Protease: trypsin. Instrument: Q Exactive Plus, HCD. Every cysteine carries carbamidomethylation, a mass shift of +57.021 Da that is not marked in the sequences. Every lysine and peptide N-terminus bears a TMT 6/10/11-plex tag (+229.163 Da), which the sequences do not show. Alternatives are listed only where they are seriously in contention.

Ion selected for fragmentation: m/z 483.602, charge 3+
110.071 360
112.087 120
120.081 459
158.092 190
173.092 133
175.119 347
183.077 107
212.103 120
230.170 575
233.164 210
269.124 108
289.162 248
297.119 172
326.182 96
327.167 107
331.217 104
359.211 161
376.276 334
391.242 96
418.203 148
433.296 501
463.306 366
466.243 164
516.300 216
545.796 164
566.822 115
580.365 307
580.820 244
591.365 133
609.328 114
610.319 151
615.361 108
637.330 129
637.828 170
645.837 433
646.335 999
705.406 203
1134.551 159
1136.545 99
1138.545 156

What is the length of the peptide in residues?
It contains 8 residues.

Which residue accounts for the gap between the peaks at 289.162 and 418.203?
The spacing of 129.041 matches glutamate (E), whose residue mass is 129.043.

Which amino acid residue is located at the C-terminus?
Arginine (R)

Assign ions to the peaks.
175.119 -> y1+ +R, 289.162 -> y3+ +GG, 418.203 -> y4+ +E, 545.796 -> y7++ +WKE, 359.211 -> b1+ +E, 516.300 -> b4++ +WKE, 580.820 -> b5++ +E, 609.328 -> b6++ +G, 158.092 -> y1-NH3+, 331.217 -> a1+, 112.087 -> imm. R-NH3, 230.170 -> whole tag

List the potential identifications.
EWKEEGGR [0.98]

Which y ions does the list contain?
y1, y3, y4 and y7.

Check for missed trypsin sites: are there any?
The number of missed sites is 1: after K3.